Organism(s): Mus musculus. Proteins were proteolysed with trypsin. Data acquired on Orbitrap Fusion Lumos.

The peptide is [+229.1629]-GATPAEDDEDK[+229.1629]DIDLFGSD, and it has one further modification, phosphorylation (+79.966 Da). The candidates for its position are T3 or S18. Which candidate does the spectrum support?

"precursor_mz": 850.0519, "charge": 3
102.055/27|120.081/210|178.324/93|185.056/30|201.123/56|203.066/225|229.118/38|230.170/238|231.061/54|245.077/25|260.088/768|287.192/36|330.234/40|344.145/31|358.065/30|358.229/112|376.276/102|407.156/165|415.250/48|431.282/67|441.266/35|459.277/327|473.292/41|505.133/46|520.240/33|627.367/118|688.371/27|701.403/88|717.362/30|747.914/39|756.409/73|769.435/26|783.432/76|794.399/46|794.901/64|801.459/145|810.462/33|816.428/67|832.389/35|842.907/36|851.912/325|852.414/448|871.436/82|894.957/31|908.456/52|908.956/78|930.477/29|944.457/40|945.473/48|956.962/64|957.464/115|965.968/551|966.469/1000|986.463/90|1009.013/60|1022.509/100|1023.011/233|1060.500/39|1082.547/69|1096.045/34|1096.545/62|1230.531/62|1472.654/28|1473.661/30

The modified residue is S18: [+229.1629]-GATPAEDDEDK[+229.1629]DIDLFGS[+79.9663]D. The evidence from b3 at 459.277, b12 2+ at 851.912 and b14 2+ at 965.968 fits S18 and not T3.

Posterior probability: 0.99
Interpreted peaks:
y3	358.065
y4	505.133
b1	287.192
b2	358.229
b3	459.277
b5	627.367
b6	756.409
b7	871.436
b8	986.463
b10	1230.531
b11 2+	794.399
b12 2+	851.912
b13 2+	908.456
b14 2+	965.968
b15 2+	1022.509
b16 2+	1096.045
y2-H3PO4	203.066
y3-H3PO4	260.088
y4-H3PO4	407.156
y5-H3PO4	520.240
b3-H2O	441.266
b12-H2O 2+	842.907
b14-H2O 2+	956.962
a2	330.234
a3	431.282
internal DI-CO	201.123
internal DI	229.118
internal DD	231.061
internal ED	245.077
internal DID	344.145
internal DK[+229.1629]	473.292
internal DK[+229.1629]DI	701.403
internal DEDK[+229.1629]	717.362
Imm-E	102.055
Imm-F	120.081
tag ion	230.170
b11 2+ iso1	794.901
b12 2+ iso1	852.414
b13 2+ iso1	908.956
b14-H2O 2+ iso1	957.464
b14 2+ iso1	966.469
b15 2+ iso1	1023.011
b16 2+ iso1	1096.545